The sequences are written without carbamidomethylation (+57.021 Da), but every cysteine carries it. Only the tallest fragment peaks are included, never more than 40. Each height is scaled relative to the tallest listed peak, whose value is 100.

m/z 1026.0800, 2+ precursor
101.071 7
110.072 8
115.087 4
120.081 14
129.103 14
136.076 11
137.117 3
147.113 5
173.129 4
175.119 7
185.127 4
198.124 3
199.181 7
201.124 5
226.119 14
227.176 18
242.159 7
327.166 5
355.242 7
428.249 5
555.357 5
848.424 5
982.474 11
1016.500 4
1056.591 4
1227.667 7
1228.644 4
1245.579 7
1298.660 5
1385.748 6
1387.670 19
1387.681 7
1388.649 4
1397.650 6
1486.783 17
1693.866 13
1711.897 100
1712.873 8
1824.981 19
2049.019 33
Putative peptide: LLLPQTSAGNSETALSIISK(+8)
Probability: 0.90
Molecular formula: C83[13C]6H155N21[15N]2O31
Precursor mass error: +2.6 ppm
Intensity explained: 55%
Bond coverage: 8 of 19
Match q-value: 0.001
Protein match: ATP-dependent RNA helicase (DDX24, A0A8V0Z289)
Protein's organism: Gallus gallus
Measured neutral mass: 2050.145 Da
Order not shown by the fragments: P4-Q5, S7-A8, G9-L15, S16-I17, S19-K20
Ion assignments: [(242.16, "y(2)"), (355.24, "y(3)"), (555.36, "y(5)"), (1227.67, "y(12)"), (1385.75, "y(14)"), (1486.78, "y(15)"), (1711.90, "y(17)"), (1824.98, "y(18)"), (227.18, "b(2)"), (137.12, "y(1)-H2O"), (199.18, "a(2)"), (173.13, "int. LS-CO"), (185.13, "int. AL"), (198.12, "int. PQ-CO"), (201.12, "int. LS"), (226.12, "int. PQ"), (327.17, "int. PQT"), (101.07, "Q immonium")]

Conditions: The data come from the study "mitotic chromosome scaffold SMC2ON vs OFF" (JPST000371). The sample was taken from Gallus gallus. Experimental condition: material: mitotic chromosome scaffold; silac mix: SMC2 on versus SMC2 off. Cleavage enzyme: trypsin. MS instrument: LTQ Orbitrap Velos.